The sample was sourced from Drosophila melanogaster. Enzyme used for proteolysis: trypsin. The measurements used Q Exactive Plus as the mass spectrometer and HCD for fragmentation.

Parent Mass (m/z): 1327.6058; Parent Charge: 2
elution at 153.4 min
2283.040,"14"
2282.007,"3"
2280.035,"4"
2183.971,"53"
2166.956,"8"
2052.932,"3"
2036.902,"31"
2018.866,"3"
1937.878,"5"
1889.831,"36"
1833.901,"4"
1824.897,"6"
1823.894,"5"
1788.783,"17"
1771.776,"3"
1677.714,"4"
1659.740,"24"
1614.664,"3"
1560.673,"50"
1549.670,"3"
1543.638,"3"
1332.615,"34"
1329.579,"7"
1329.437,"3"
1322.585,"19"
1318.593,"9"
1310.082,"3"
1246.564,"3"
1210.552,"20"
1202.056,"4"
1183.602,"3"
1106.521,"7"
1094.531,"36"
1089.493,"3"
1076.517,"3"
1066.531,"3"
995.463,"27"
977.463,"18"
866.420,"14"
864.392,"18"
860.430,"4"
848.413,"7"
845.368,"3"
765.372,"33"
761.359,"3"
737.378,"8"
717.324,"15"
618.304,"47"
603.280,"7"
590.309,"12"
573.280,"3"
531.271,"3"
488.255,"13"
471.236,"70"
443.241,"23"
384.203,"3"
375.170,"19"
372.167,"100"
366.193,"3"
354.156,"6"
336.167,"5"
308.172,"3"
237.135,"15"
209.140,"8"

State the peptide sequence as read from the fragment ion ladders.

At charge 2+, a precursor m/z of 1327.6058 gives a neutral mass of 2653.197 Da.

y-ion ladder, read starting at the C-terminus, from H2O plus a proton (19.018):
y2 375.170: +356.152 = tentatively C(+125.05) + K, order unknown
y3 488.255: +113.085 = L/I
y4 603.280: +115.025 = D
y5 717.324: +114.044 = N
y6 864.392: +147.068 = F
y8 1106.521: +242.129 = tentatively E + L/I, or K + N, order unknown
y10 1332.615: +226.094 = tentatively E + P, order unknown
y11 1560.673: +228.058 = C(+125.05)
y12 1659.740: +99.067 = V
y13 1788.783: +129.043 = E
y14 1889.831: +101.048 = T
y15 2036.902: +147.071 = F
y16 2183.971: +147.069 = F
y17 2283.040: +99.069 = V
Last y -> MH+ (whole peptide): 371.16 = a stretch of undetermined residues

With a proton (1.007) as the starting point, the b ladder from the N-terminus reads:
b(n) 372.167: +371.160 = a stretch of undetermined residues
b(n) 471.236: +99.069 = V
b(n) 618.304: +147.068 = F
b(n) 765.372: +147.068 = F
b(n) 866.420: +101.048 = T
b(n) 995.463: +129.043 = E
b(n) 1094.531: +99.068 = V
b(n) 1322.585: +228.054 = C(+125.05)
b(n) 1677.714: +355.129 = a stretch of undetermined residues
b(n) 1937.878: +260.164 = tentatively F + L/I, order unknown
b(n) 2166.956: +229.078 = tentatively D + N, order unknown
b(n) 2280.035: +113.079 = L/I
Step from the final b ion to the whole peptide (MH+ - H2O): 356.16 = tentatively C(+125.05) + K, order unknown

Joining the ladders at b 1677.714 and y 1106.521: 129.02 = E
Joining the ladders at b 1677.714 and y 864.392: 113.11 = L/I

That gives <gap 371.160>VFFTEVC[+125.0477]<gap 226.094>ELFNDL<gap 356.152>; these steps do not settle the rest. L stands for leucine or isoleucine, which have the same mass.

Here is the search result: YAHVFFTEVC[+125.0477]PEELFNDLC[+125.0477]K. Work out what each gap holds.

YAH accounts for the 371.160 gap (calc. 371.159).
PE accounts for the 226.094 gap (calc. 226.095).
C[+125.0477]K accounts for the 356.152 gap (calc. 356.152).
Calculated mass 2653.187 Da; observed 2653.197 Da.

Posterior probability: 0.99
Peak assignments:
209.140  int HV-28
237.135  int HV
308.172  int AHV
354.156  b3-18
372.167  b3
375.170  y2
384.203  int HVF
443.241  a4
471.236  b4
488.255  y3
531.271  int HVFF
590.309  a5
603.280  y4
618.304  b5
717.324  y5
737.378  a6
765.372  b6
848.413  b7-18
864.392  y6
866.420  b7
995.463  b8
1066.531  a9
1076.517  b9-18
1089.493  y8-17
1094.531  b9
1106.521  y8
1210.552  y18^2
1318.593  parent-18^2
1322.585  b10
1332.615  y10
1543.638  y11-17
1560.673  y11
1659.740  y12
1677.714  b13
1788.783  y13
1889.831  y14
1937.878  b15
2036.902  y15
2166.956  b17
2183.971  y16
2280.035  b18
2283.040  y17